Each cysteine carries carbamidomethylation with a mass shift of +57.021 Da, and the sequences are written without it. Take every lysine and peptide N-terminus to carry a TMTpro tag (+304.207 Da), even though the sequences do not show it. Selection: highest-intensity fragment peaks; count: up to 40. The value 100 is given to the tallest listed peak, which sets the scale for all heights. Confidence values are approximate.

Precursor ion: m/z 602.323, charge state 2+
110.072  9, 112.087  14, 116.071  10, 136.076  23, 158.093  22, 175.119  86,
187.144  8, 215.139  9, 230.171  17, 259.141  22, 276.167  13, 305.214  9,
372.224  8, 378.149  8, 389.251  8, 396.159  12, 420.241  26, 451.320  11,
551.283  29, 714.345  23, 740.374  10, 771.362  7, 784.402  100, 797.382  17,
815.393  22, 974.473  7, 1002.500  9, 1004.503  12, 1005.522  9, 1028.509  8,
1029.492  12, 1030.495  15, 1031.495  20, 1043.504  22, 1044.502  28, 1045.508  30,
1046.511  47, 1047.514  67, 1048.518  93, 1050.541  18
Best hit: DMYTLTR (prob. 99%)
PTMs: only the fixed ones; Backbone bonds with an ion: 6 of 6; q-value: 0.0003; Precursor neutral mass: 1202.631 Da; Stretches of unproven order: none
Marked peaks:
Imm-R-NH3	112.09
Imm-Y	136.08
y(1)-NH3	158.09
y(1)	175.12
internal-TL-CO	187.14
internal-TL	215.14
y(2)-NH3	259.14
y(2)	276.17
tag ion	305.21
y(3)-NH3	372.22
internal-MYT-H2O	378.15
y(3)	389.25
internal-MYT	396.16
b(1)	420.24
b(2)	551.28
b(3)	714.35
y(6)	784.40
b(4)-H2O	797.38
b(4)	815.39

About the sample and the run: Sample: Arabidopsis thaliana. The sample: material: seedlings; medium: MS solid medium. The protease here was trypsin. Acquisition details: instrument Q Exactive HF, fragmentation HCD.